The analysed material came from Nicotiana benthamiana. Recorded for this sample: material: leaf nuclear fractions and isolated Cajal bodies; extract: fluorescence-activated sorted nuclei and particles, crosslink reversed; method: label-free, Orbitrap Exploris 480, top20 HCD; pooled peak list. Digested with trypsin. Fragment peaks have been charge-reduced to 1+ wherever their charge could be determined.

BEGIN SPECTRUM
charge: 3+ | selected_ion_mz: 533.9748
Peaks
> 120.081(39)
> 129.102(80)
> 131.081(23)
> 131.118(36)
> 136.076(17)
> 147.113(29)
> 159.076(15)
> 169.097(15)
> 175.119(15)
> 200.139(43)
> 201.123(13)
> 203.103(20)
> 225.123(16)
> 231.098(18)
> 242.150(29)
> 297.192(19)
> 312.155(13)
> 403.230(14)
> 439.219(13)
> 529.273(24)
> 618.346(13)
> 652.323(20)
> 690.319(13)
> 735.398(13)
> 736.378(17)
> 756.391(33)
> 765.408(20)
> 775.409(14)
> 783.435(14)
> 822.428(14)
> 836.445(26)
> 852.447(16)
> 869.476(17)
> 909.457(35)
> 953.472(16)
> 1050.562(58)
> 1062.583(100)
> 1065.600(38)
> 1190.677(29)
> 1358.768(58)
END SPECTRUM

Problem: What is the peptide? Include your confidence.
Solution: IQPAKPISFSN(deam)GVLK (confidence 90%)

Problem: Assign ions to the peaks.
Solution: 147.113 [y1], 618.346 [y6], 765.408 [y7], 852.447 [y8], 1062.583 [y10], 1190.677 [y11], 1358.768 [y13], 242.150 [b2], 129.102 [y1-H2O], 735.398 [y14-NH3++], 225.123 [b2-NH3], 297.192 [int PAK], 120.081 [immonium F]

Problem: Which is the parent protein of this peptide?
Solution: Zinc-finger homeodomain protein 9-like (LOC104244189, A0A1U7Y3Z8, Nicotiana sylvestris), residues 28 to 42; number of other genes with the same peptide: 1.

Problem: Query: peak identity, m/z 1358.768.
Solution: You are looking at y13 at m/z 1358.768, which corresponds to the last 13 residues (PAKPISFSNGVLK), charge 1+.

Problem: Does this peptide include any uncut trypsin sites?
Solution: No site was missed.